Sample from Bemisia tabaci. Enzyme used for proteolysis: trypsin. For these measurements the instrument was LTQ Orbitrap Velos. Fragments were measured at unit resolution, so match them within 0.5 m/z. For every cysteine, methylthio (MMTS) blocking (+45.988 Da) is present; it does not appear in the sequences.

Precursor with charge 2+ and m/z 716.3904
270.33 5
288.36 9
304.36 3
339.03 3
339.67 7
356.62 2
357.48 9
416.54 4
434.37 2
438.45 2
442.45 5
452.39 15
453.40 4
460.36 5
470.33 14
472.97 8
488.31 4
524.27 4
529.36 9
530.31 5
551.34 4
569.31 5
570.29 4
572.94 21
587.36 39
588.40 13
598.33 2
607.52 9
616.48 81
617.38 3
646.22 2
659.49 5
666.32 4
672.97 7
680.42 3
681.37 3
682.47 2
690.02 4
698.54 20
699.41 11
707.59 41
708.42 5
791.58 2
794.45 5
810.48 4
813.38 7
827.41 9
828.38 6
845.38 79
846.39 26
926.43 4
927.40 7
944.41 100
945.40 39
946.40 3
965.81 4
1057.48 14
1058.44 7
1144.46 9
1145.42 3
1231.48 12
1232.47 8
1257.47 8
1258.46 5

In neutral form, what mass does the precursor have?
With 1.00728 as the proton mass, (m/z − 1.00728) × 2 = 1430.766 Da.

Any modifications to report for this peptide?
No, none to report.

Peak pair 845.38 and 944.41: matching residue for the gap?
The residue matching the gap of 99.03 is valine (V), residue mass 99.07.

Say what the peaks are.
587.36,y5
845.38,y7
944.41,y8
1057.48,y9
529.36,y9²⁺
1231.48,y11
616.48,y11²⁺
672.97,y12²⁺
488.31,b5
1257.47,b12
926.43,y8-H2O
927.40,y8-NH3
607.52,y11-H2O²⁺
470.33,b5-H2O
288.36,y2 or b3
572.94,y10²⁺ or b11²⁺
827.41,b8-H2O or y7-H2O
1144.46,y10 or b11
707.59,parent-H2O²⁺
588.40,y5 M+1
846.39,y7 M+1
945.40,y8 M+1
1058.44,y9 M+1
1232.47,y11 M+1
1258.46,b12 M+1

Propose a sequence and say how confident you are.
SLSSIVEEGNKLR
Confidence in the match: 0.99

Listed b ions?
b5 and b12.

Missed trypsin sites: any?
Missed cleavage count: 1; located after K11.

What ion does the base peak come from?
The identity of the m/z 944.41 peak is y8: the last 8 residues (VEEGNKLR), charge 1+.